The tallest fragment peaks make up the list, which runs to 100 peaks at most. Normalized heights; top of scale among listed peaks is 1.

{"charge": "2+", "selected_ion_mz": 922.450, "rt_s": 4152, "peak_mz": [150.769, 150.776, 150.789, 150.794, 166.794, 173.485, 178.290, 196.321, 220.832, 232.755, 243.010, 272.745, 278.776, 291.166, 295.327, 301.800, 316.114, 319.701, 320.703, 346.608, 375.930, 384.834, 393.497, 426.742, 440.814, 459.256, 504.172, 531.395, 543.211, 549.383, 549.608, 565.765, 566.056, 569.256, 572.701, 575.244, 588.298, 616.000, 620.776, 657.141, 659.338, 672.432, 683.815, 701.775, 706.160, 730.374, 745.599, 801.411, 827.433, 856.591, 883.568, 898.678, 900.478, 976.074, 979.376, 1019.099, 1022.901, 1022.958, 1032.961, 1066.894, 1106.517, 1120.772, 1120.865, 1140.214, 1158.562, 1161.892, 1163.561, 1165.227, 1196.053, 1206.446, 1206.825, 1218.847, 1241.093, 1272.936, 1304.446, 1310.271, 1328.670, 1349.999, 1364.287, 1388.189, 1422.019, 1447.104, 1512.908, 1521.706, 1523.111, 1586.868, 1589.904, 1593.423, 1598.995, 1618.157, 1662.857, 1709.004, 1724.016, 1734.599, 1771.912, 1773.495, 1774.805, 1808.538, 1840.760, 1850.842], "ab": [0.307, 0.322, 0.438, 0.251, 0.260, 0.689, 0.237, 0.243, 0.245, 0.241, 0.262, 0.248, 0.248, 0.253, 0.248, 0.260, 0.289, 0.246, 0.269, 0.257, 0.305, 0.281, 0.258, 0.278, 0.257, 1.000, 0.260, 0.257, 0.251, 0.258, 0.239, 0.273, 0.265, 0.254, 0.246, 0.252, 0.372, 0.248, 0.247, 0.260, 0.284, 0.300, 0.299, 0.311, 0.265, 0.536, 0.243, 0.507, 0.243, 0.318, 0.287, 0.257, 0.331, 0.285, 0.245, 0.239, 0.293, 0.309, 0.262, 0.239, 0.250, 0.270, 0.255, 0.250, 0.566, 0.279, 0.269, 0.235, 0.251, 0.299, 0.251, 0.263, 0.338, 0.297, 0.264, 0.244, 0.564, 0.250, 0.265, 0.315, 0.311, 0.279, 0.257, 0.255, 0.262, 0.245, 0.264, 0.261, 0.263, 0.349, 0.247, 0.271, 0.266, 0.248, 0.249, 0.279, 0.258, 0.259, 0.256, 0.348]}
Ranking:
  ADETVAVEEVAAAEPASGK 99%
Modified residues: none
Theoretical neutral mass: 1842.8847 Da
Bond coverage: 10 of 18
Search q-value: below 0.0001
Source protein: Uncharacterized protein (CHLRE_13g567450v5, A8HRZ0)
Location: 2-20
Organism: Chlamydomonas reinhardtii
Peak labels: 291.166 is y3, 316.114 is b3, 459.256 is y5, 569.256 is b6-H2O, 588.298 is y6, 659.338 is y7, 730.374 is y8, 801.411 is y9, 900.478 is y10, 1158.562 is y12, 1328.670 is y14

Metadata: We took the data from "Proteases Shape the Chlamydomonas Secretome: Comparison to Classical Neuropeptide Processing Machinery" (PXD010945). This sample is of Chlamydomonas reinhardtii origin. Digested with trypsin. Instrument | Orbitrap Fusion.